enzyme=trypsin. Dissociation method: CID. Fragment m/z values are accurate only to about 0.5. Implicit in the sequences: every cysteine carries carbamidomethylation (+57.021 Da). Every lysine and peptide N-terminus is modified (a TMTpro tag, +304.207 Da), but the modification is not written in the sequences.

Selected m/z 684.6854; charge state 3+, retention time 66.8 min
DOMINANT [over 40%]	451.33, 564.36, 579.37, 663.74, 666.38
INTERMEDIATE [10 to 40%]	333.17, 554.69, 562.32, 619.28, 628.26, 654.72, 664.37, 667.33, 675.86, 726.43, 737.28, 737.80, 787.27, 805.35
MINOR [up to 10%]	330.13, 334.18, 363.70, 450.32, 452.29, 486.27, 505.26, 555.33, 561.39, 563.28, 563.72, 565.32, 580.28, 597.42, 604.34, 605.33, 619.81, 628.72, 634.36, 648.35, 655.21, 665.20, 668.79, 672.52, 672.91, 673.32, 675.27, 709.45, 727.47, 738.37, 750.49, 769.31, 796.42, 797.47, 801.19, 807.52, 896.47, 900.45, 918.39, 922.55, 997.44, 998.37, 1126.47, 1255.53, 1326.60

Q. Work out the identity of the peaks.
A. {"451.33": "y1", "579.37": "y2", "726.43": "y3", "363.70": "y3++", "797.47": "y4", "505.26": "b2", "634.36": "b3", "896.47": "b5", "997.44": "b6", "1126.47": "b7", "1255.53": "b8", "628.26": "b8++", "1326.60": "b9", "663.74": "b9++", "737.28": "b10++", "561.39": "y2-H2O", "562.32": "y2-NH3", "709.45": "y3-NH3", "554.69": "b7-H2O++", "619.28": "b8-H2O++", "654.72": "b9-H2O++", "452.29": "y1 isotope", "563.28": "y2-NH3 isotope", "580.28": "y2 isotope", "727.47": "y3 isotope", "998.37": "b6 isotope"}

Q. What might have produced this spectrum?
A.
1. SIEDM[Oxidation]TEEAFQK - 99%

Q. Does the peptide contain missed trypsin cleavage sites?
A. Count: 0.

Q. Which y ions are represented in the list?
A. y1, y2, y3 and y4.

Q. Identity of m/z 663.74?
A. m/z 663.74 is b9++: the first 9 residues (SIEDMTEEA), charge 2+.

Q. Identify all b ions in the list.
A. b2, b3, b5, b6, b7, b8, b9 and b10.